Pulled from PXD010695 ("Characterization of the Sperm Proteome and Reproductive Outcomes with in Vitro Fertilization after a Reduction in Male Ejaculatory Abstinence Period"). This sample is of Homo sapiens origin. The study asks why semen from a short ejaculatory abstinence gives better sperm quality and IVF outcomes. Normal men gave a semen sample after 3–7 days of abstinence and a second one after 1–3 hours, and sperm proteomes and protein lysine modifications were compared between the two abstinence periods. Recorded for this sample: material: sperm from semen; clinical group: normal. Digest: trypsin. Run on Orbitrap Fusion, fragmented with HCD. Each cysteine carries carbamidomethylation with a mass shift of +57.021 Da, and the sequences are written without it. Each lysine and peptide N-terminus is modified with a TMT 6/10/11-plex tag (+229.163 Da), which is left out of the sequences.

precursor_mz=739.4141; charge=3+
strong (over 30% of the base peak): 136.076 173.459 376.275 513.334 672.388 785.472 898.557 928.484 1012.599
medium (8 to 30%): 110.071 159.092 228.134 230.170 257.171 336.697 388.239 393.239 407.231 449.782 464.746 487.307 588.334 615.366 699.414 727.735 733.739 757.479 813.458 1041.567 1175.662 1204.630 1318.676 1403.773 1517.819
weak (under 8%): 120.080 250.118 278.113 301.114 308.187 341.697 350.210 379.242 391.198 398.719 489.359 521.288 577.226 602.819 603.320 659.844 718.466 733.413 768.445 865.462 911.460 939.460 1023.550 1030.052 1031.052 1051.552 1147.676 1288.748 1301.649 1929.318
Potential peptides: {"SAVQGLLNYINNWHK isolated at M+1": 0.90}
Elemental formula: C96[13C]8H161N25[15N]2O26
Share of listed intensity explained: 66%
Bond coverage: 13 of 14
Precursor neutral mass: 2215.220 Da (M+1 peak)
Peak annotations: y1 at 376.275 | y2 at 513.334 | y2++ at 257.171 | y3 at 699.414 | y3++ at 350.210 | y4 at 813.458 | y4++ at 407.231 | b2 at 388.239 | b3 at 487.307 | b4 at 615.366 | b5 at 672.388 | b6 at 785.472 | b7 at 898.557 | b8 at 1012.599 | b9 at 1175.662 | b10 at 1288.748 | y3-NH3++ at 341.697 | y4-NH3++ at 398.719 | y6-NH3 at 1023.550 | b6-NH3 at 768.445 | a6 at 757.479 | precursor-NH3+++ at 733.413 | internal VQ at 228.134 | internal NY-CO at 250.118 | internal NY at 278.113 | internal LNY at 391.198 | imm. H at 110.071 | imm. Y at 136.076 | imm. W at 159.092 | cleaved tag at 230.170